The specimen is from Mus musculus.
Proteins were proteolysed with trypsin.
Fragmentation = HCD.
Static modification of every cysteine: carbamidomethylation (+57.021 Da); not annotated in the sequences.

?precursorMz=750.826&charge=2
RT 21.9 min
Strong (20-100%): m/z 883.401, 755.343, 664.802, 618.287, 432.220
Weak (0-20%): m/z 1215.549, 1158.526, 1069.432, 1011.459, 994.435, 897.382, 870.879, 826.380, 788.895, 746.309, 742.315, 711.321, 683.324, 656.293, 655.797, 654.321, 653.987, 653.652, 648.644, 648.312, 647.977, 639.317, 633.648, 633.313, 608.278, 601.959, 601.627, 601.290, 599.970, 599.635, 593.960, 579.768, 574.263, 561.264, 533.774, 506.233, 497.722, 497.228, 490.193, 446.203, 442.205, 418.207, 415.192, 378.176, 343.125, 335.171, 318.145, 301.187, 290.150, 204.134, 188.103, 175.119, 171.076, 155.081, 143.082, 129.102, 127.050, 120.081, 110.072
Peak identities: 175.119 y1, 432.220 y4, 561.264 y5, 618.287 y6, 755.343 y7, 378.176 y7^2+, 826.380 y8, 883.401 y9, 442.205 y9^2+, 1011.459 y10, 506.233 y10^2+, 1158.526 y11, 579.768 y11^2+, 1215.549 y12, 608.278 y12^2+, 664.802 y13^2+, 343.125 b4, 490.193 b5, 746.309 b8, 1069.432 b11, 415.192 y4-NH3, 994.435 y10-NH3, 497.228 y10-H2O^2+, 497.722 y10-NH3^2+, 655.797 y13-H2O^2+, 656.293 y13-NH3^2+, 742.315 precursor-NH3^2+, 143.082 int. P(ox)G-CO, 171.076 int. P(ox)G, 318.145 int. P(ox)GF, 446.203 int. P(ox)GFQ, 574.263 int. P(ox)GFQGA, 110.072 immonium H, 120.081 immonium F
Best match: GDP(ox)GFQGAHGEP(ox)GSR - moderate
Precursor neutral mass: 1499.637 Da